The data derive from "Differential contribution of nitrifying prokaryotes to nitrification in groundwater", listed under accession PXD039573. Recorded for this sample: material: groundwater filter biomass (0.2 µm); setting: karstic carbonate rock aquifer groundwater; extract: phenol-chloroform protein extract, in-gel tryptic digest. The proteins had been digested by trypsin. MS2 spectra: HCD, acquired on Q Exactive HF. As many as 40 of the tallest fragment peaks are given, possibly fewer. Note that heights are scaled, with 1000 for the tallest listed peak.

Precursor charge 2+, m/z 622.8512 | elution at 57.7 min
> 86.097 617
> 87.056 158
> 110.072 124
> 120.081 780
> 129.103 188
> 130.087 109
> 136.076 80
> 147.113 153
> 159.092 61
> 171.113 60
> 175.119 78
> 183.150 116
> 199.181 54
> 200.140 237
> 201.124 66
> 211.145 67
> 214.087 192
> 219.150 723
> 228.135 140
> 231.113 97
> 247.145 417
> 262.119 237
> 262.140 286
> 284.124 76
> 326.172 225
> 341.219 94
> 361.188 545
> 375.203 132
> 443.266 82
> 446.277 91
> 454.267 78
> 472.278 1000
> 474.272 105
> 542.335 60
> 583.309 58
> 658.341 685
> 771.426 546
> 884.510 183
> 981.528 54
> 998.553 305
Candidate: VFNLLGEPIDK (99%)
Calculated mass: 1243.6812 Da
Bond coverage: 7 of 10
Observed mass: 1243.688 Da
Peaks accounted for:
> 86.097 617 [Imm-L/I]
> 87.056 158 [Imm-N]
> 110.072 124 [?]
> 120.081 780 [Imm-F]
> 129.103 188 [y_1-H2O+]
> 130.087 109 [y_1-NH3+]
> 136.076 80 [?]
> 147.113 153 [y_1+]
> 159.092 61 [?]
> 171.113 60 [int. LG]
> 175.119 78 [?]
> 183.150 116 [int. PI-CO]
> 199.181 54 [?]
> 200.140 237 [int. NL-CO]
> 201.124 66 [?]
> 211.145 67 [int. PI]
> 214.087 192 [?]
> 219.150 723 [a_2+]
> 228.135 140 [int. NL]
> 231.113 97 [?]
> 247.145 417 [b_2+]
> 262.119 237 [int. FN]
> 262.140 286 [y_2+]
> 284.124 76 [int. GEP]
> 326.172 225 [int. PID]
> 341.219 94 [int. NLL]
> 361.188 545 [b_3+]
> 375.203 132 [int. FNL]
> 443.266 82 [?]
> 446.277 91 [a_4+]
> 454.267 78 [y_4-H2O+]
> 472.278 1000 [y_4+]
> 474.272 105 [b_4+]
> 542.335 60 [?]
> 583.309 58 [y_5-H2O+]
> 658.341 685 [y_6+]
> 771.426 546 [y_7+]
> 884.510 183 [y_8+]
> 981.528 54 [y_9-NH3+]
> 998.553 305 [y_9+]